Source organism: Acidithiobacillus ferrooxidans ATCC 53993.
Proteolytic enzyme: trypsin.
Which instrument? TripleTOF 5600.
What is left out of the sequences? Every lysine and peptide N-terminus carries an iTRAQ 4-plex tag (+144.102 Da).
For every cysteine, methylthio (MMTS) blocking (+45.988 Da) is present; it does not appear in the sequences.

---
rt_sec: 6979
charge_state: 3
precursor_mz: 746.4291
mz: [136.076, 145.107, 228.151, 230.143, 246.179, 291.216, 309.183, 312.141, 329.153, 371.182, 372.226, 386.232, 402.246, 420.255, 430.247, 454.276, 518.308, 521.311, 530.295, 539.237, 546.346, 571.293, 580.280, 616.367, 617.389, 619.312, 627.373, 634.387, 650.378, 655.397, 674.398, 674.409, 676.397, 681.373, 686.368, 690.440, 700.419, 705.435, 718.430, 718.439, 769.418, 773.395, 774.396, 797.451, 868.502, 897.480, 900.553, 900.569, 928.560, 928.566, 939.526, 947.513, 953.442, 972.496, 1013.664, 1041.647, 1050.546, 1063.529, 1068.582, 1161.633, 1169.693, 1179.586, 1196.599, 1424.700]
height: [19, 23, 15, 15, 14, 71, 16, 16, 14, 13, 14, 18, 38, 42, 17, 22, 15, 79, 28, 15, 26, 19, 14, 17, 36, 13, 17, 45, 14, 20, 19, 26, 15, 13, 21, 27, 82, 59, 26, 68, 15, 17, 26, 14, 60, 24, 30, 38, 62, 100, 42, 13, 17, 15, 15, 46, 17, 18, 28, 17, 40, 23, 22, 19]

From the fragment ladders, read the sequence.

Neutral mass 2236.265 Da (precursor m/z 746.4291, 3+).

The y series is read from the C-terminus and starts from water plus a proton (19.018):
y1 291.216: +272.198 = K(+144.10)
y2 420.255: +129.039 = E
y3 521.311: +101.056 = T
y4 634.387: +113.076 = L/I
y5 705.435: +71.048 = A
y6 868.502: +163.067 = Y
y7 939.526: +71.024 = A
y8 1068.582: +129.056 = E
From the final y ion to the full peptide (MH+): 1168.69 = residues left unassigned

Stepping through the b ions from the N-terminus, beginning from a proton (1.007):
b2 546.346: +545.339 = tentatively E + K(+144.10), after taking off the terminal +144.10, order unknown
b3 617.389: +71.043 = A
b4 718.430: +101.041 = T
b6 928.566: +210.136 = tentatively L/I + P, order unknown
b7 1041.647: +113.081 = L/I
b8 1169.693: +128.046 = Q

Combined: [545.339]AT[210.136]LQEAYALTEK. These steps give only the mass of each gap. Each L may be isoleucine.

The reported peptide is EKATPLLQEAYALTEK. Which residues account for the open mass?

545.339: [iTRAQ4plex]-EK[iTRAQ4plex], 545.342 by calculation
210.136: PL, 210.137 by calculation
The whole peptide comes to 2236.268 Da, against 2236.265 measured.

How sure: 99%
Marked peaks: y1 at 291.216, y2 at 420.255, y3 at 521.311, y4 at 634.387, y5 at 705.435, y6 at 868.502, y7 at 939.526, y8 at 1068.582, b2 at 546.346, b3 at 617.389, b4 at 718.430, b6 at 928.566, b7 at 1041.647, b8 at 1169.693, y2-H2O at 402.246, y4-H2O at 616.367, y4-NH3^2 at 309.183, y8-H2O at 1050.546, y9-NH3 at 1179.586, b4-H2O at 700.419, b10-H2O^2 at 676.397, a4 at 690.440, a6 at 900.569, a7 at 1013.664, immonium Y at 136.076